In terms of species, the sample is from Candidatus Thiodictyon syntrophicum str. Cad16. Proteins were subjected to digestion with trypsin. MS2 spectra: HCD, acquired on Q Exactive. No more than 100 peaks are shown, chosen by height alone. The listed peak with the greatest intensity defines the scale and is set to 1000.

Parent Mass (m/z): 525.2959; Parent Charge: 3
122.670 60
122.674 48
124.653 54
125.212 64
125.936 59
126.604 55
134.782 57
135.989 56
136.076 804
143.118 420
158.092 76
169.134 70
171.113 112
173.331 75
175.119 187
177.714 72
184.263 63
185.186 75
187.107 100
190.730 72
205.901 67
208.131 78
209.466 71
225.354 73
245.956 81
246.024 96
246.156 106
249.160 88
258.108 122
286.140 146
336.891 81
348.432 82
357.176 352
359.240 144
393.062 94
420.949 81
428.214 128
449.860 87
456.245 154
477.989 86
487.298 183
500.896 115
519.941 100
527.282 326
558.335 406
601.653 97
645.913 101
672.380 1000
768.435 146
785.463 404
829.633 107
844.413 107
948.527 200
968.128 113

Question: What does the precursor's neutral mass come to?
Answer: 1572.866 Da, obtained as 3 × (m/z − 1.00728).

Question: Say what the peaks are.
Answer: 136.076 immonium Y, 143.118 a2, 158.092 y1-NH3, 171.113 b2, 175.119 y1, 246.156 y2, 258.108 internal ADA, 286.140 b3, 357.176 b4, 359.240 y3, 456.245 b5, 487.298 y4, 527.282 b6, 558.335 y5, 672.380 y6, 768.435 y7-NH3, 785.463 y7, 948.527 y8

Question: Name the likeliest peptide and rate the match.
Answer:
1. VADAVAVYLNAQIAR | 99%